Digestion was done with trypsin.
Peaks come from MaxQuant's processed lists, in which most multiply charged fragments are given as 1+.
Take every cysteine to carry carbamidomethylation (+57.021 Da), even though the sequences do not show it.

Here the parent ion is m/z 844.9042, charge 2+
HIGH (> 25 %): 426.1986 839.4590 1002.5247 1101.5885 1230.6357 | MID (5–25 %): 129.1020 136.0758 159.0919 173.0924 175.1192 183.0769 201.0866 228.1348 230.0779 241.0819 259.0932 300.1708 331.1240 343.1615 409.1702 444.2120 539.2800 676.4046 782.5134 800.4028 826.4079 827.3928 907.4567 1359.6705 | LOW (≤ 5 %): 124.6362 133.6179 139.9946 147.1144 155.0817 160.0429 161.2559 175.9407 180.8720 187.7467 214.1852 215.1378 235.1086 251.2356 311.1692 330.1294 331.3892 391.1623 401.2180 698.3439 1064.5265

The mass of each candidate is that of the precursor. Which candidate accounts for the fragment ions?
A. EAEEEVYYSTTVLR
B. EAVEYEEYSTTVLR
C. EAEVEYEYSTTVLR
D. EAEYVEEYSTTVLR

A, i.e. EAEEEVYYSTTVLR.

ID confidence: confident
Fragment assignments: 136.0758 [immonium Y], 173.0924 [a2], 175.1192 [y1], 183.0769 [b2-H2O], 201.0866 [b2], 241.0819 [internal-EE-H2O], 259.0932 [internal-EE], 330.1294 [b3], 426.1986 [internal-VYY], 676.4046 [y6], 839.4590 [y7], 1002.5247 [y8], 1101.5885 [y9], 1230.6357 [y10], 1359.6705 [y11]